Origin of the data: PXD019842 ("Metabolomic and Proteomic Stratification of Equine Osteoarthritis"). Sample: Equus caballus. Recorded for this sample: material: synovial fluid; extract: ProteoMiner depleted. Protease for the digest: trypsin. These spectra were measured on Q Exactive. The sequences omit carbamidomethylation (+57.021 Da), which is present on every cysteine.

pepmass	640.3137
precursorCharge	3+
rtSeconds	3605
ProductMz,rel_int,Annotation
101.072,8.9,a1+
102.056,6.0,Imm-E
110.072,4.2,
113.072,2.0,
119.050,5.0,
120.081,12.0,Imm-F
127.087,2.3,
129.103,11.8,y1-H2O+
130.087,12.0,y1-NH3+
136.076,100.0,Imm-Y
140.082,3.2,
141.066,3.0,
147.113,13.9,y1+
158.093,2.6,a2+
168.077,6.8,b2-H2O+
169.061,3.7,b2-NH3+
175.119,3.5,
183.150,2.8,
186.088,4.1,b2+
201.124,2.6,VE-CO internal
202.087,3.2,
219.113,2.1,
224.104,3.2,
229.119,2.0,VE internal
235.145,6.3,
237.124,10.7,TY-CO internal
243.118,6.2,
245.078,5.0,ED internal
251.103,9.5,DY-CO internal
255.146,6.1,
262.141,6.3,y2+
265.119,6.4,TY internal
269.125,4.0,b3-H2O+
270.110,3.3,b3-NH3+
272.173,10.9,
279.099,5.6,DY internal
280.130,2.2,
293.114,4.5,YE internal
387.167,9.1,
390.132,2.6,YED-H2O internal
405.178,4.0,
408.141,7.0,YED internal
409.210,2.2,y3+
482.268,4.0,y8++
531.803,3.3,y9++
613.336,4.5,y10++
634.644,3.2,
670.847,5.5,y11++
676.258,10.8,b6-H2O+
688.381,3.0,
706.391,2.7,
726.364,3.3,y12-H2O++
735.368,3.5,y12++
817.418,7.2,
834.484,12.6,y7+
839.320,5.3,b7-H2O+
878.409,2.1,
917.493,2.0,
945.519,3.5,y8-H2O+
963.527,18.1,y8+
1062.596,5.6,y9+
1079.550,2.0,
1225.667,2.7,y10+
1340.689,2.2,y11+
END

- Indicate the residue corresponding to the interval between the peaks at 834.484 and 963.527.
  The difference is 129.043, which corresponds to glutamate (E), residue mass 129.043.

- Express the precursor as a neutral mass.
  Using (m/z − 1.00728) × 3, the mass is 1917.919 Da.

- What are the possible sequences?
  1. QGTYEDYVEGLRVFDK: 0.99